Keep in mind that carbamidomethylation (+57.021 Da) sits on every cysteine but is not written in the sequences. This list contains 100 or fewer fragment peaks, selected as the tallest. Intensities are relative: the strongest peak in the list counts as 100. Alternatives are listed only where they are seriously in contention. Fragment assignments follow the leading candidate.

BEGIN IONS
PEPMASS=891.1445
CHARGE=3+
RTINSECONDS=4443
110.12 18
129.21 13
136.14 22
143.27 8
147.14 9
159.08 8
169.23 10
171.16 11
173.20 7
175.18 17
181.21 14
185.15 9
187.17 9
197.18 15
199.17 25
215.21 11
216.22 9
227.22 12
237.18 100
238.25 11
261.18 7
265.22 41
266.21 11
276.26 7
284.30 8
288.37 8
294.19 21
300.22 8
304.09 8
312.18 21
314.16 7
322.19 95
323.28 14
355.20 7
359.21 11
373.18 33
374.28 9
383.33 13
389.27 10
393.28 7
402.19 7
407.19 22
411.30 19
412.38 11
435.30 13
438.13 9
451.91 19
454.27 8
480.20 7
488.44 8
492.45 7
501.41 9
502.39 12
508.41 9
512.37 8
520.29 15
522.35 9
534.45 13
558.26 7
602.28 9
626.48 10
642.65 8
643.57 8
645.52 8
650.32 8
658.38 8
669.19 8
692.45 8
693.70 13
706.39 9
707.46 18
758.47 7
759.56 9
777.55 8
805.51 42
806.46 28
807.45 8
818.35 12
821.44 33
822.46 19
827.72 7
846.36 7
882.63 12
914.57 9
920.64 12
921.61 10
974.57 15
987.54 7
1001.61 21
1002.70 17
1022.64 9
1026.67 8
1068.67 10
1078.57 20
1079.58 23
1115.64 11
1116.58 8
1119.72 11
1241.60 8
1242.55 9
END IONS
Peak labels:
175.18,y1 +R
288.37,y2 +L
359.21,y3 +A
522.35,y4 +Y
650.32,y5 +Q
707.46,y6 +G
821.44,y7 +N
411.30,y7²⁺
920.64,y8 +V
1078.57,y10 +GT
1241.60,y11 +Y
227.22,b2 +II
435.30,b4 +AH
534.45,b5 +V
706.39,b7 +DG
805.51,b8 +V
451.91,b9²⁺ +P
1001.61,b10 +V
501.41,b10²⁺
199.17,a2
110.12,imm H
136.14,imm Y
806.46,b8 iso1
822.46,y7 iso1
Likeliest peptide: IIAHVDGVPVLTSQYGTVNGQYALR - near certain, 99%
Molecular formula: C120H191N33O36
Calculated mass: 2670.4129 Da
Share of listed intensity explained: 29%
Measured neutral mass: 2670.412 Da

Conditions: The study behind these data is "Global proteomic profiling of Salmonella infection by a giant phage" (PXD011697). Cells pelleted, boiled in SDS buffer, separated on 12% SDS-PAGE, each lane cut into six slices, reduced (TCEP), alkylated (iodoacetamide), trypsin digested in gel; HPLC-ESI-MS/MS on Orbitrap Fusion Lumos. Experimental condition: organism: Salmonella enterica serovar Typhimurium; material: cells; medium: M9CA medium with glucose. Cleaved with trypsin. Tandem mass spectra were obtained on Orbitrap Fusion Lumos. Fragment masses are of low resolution, good to about 0.5 m/z.